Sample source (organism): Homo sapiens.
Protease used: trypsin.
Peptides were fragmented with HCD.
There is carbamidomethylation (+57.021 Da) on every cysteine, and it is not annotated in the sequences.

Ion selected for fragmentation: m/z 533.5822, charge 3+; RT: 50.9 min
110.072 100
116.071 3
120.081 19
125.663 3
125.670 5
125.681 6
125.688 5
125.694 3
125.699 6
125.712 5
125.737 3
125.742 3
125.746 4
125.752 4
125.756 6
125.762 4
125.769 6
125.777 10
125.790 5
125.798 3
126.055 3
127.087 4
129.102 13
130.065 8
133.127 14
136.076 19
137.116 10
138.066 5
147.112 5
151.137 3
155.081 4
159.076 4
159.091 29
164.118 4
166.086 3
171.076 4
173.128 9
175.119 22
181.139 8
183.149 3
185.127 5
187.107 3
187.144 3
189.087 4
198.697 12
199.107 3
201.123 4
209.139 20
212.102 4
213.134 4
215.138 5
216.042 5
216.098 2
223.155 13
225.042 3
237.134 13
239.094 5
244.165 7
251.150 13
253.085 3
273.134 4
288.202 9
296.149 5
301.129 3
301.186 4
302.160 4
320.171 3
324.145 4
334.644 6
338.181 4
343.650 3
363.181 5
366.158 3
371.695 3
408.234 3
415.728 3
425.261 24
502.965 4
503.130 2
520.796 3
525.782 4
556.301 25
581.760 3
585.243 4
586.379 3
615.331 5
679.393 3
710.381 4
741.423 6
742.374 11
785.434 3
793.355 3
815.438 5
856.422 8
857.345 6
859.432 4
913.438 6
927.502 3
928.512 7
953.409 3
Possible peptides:
1) HVM[Oxidation]SNTGNWMHIR | 0.99
Theoretical neutral mass: 1597.7242 Da
Intensity explained: 47%
Bonds covered: 9 of 12
Protein match: Nucleoporin NUP35 (NUP35, Q8NFH5)
Residues whose order the peaks leave open: H1-V2, M3-N5
Assigned peaks: 110.072: imm(H); 159.091: imm(W); 556.301: y4; 425.261: y3; 175.119: y1; 209.139: a2; 237.134: b2; 251.150: internal HI; 223.155: internal HI-CO; 742.374: y5; 288.202: y2; 856.422: y6; 334.644: b6-H2O(2+); 913.438: y7; 363.181: y5-NH3(2+); 273.134: internal NW-CO; 585.243: b5; 159.076: internal TG; 213.134: y3(2+); 301.129: internal NW; 320.171: b3-CH4SO; 366.158: b3-H2O; 793.355: b8-CH4SO; 343.650: b6(2+); 408.234: y3-NH3; 371.695: y5(2+); 216.098: internal NT